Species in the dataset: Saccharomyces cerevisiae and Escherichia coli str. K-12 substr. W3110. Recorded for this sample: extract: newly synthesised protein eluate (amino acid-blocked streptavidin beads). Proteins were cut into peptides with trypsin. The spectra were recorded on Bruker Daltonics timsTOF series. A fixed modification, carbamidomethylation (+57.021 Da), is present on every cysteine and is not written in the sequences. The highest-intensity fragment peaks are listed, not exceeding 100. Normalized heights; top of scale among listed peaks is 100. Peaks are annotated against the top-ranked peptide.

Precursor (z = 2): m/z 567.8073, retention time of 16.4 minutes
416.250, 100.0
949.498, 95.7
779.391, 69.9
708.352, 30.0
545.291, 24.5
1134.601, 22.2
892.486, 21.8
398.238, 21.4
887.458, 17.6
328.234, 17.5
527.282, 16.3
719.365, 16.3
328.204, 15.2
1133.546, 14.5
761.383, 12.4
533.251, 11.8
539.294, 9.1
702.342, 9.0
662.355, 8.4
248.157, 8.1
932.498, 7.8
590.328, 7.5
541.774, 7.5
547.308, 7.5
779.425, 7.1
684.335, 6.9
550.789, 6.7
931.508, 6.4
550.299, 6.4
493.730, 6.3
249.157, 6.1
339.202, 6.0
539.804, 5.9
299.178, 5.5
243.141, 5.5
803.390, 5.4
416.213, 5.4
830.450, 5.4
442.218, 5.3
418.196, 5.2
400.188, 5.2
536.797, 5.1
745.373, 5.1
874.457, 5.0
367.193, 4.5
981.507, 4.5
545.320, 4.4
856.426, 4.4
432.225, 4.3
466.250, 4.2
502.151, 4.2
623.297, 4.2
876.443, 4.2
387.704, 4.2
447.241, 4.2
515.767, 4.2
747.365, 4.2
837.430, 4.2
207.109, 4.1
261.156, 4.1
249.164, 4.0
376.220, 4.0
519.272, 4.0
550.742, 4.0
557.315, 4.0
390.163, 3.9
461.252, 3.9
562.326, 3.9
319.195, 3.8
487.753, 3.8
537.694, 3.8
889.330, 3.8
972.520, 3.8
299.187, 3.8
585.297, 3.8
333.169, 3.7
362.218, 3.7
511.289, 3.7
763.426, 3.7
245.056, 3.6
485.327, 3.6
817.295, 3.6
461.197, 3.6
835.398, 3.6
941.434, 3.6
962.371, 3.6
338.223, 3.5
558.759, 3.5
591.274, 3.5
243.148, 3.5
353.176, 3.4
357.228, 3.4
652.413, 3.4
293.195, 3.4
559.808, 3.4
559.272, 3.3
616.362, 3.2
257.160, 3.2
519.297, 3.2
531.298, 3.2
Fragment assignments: 248.157 y2, 319.195 y3, 416.250 y4, 545.291 y5, 708.352 y6, 779.391 y7, 892.486 y8, 949.498 y9, 539.294 y10^2, 243.148 b3, 590.328 b6, 719.365 b7, 887.458 b9, 398.238 y4-18, 527.282 y5-18, 761.383 y7-18, 874.457 y8-18, 466.250 y9-18^2, 338.223 b4-18, 339.202 b4-17, 702.342 b7-17, 390.163 YEP internal
Plausible peptides:
1) GKGLAYEPATK (almost certain)
Mods: none
Formula: C51H83N13O16
Explained intensity: 54%
Bond coverage: 9 of 10
Organism: Escherichia coli
Measured neutral mass: 1133.600 Da